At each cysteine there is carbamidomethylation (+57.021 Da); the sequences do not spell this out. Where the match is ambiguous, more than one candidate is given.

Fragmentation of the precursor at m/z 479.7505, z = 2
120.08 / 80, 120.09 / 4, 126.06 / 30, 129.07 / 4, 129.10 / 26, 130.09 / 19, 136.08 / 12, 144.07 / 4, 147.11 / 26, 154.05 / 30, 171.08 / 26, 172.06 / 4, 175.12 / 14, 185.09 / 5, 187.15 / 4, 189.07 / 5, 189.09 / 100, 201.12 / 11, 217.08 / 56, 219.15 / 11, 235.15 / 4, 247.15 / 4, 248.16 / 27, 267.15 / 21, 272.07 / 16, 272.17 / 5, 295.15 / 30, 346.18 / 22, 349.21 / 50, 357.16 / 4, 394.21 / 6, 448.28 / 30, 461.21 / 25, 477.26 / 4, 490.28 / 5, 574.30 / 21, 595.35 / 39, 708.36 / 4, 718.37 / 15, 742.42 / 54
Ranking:
* SEFFVTTK (99%)
Modified residues: none | Precursor mass error: +5.9 ppm | Intensity explained: 69% | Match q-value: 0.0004
Assignments:
immonium F	120.08
y1-H2O	129.10
y1-NH3	130.09
y1	147.11
a2	189.09
internal-VT	201.12
b2	217.08
internal-FV-CO	219.15
internal-FV	247.15
y2	248.16
internal-FF-CO	267.15
internal-FF	295.15
y3	349.21
internal-FFV	394.21
y4	448.28
y5	595.35
y6	742.42

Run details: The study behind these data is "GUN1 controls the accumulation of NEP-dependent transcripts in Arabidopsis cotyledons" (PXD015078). The sample under study is from Arabidopsis thaliana. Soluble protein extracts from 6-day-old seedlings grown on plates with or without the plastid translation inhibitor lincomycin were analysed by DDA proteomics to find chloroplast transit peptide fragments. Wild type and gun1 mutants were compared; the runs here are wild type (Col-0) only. Experimental condition: strain: Col-0; genotype: wild type; material: seedlings (cotyledons); treatment: lincomycin; time: 6 days after sowing; extract: soluble protein fraction. Proteins were subjected to digestion with trypsin. The peptides were measured on Q Exactive.